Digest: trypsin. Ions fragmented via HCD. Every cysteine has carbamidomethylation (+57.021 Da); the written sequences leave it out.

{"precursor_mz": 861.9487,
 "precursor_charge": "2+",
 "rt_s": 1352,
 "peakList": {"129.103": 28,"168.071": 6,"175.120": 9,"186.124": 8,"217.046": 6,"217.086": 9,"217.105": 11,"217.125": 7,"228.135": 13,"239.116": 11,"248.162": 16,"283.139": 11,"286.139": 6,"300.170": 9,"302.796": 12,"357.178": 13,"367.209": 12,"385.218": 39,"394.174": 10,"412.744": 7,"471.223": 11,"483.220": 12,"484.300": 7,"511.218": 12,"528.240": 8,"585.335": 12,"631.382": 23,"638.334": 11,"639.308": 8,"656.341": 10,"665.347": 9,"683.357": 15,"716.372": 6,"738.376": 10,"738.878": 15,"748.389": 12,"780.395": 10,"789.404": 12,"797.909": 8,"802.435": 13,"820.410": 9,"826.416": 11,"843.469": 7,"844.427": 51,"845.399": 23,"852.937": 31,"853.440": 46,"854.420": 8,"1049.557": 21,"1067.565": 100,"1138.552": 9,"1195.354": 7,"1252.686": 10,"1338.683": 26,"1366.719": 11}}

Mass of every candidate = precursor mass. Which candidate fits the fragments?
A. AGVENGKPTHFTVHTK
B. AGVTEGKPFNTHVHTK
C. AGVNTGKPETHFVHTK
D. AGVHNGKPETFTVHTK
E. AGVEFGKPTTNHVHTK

A.

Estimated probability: 99%
Peak annotations: [(129.103, "y1-H2O"), (186.124, "int GK"), (228.135, "b3"), (239.116, "int TH"), (248.162, "y2"), (286.139, "int GVE"), (357.178, "b4"), (367.209, "y3-H2O"), (385.218, "y3"), (471.223, "b5"), (511.218, "b6-NH3"), (528.240, "b6"), (585.335, "y5"), (638.334, "b7-H2O"), (639.308, "b7-NH3"), (656.341, "b7"), (683.357, "int PTHFTV"), (738.376, "b14^2"), (738.878, "b14^2 iso1"), (748.389, "y13^2"), (780.395, "b15-NH3^2"), (789.404, "y14-NH3^2"), (797.909, "y14^2"), (826.416, "y15^2"), (852.937, "parent-H2O^2"), (853.440, "parent-NH3^2"), (854.420, "b9"), (1049.557, "y9-H2O"), (1067.565, "y9"), (1138.552, "b11"), (1252.686, "y11"), (1338.683, "b13"), (1366.719, "y12")]